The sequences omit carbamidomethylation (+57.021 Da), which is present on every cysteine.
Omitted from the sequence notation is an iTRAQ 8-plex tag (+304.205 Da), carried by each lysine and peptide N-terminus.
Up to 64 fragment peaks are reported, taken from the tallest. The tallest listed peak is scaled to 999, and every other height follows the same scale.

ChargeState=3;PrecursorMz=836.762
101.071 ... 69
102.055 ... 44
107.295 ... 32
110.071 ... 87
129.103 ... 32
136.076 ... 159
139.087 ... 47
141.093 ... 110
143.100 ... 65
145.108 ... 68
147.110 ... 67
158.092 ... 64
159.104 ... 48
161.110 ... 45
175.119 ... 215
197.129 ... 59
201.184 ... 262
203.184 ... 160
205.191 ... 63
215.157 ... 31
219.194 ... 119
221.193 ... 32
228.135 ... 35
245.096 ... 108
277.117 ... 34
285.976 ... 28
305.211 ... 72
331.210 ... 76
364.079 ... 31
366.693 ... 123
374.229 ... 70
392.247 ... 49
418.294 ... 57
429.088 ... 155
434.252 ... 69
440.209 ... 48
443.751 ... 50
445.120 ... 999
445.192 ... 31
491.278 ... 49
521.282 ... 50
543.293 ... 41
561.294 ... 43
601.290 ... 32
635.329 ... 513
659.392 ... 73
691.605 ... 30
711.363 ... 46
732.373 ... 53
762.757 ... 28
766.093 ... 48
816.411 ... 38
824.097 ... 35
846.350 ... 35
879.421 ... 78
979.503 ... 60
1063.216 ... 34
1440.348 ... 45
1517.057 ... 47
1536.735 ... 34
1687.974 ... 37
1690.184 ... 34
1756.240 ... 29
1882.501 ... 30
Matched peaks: imm Q = 101.071, imm E = 102.055, imm Y = 136.076, y1-NH3 = 158.092, y1 = 175.119, cleaved tag = 305.211, y3 = 331.210, b1 = 392.247, b2 = 521.282, y5-H2O = 543.293, y5 = 561.294, b3 = 635.329, b4 = 732.373, b5 = 879.421, y9 = 979.503
Proposed sequence: SENPM[+15.9949]VQLFYGTFLTEGVR [near certain, 99%]
Calculated mass: 2507.2673 Da
Backbone bonds with an ion: 9 of 18
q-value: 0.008
Protein match: Ubiquitin carboxyl-terminal hydrolase 28 (Usp28, D3ZJ96)
Residues whose order the peaks leave open: V6-Y10, G11-L14, T15-E16, G17-V18

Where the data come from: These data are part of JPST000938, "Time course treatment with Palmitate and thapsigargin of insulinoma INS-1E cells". The biological material was derived from Rattus rattus. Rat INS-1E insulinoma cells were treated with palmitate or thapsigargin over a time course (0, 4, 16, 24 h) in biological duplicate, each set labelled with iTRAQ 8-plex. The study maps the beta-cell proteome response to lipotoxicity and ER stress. Conditions of this sample: material: INS-1E insulinoma cells; strain: INS-1E. Proteins were cut into peptides with trypsin. Spectra were recorded on LTQ Orbitrap Velos using HCD fragmentation.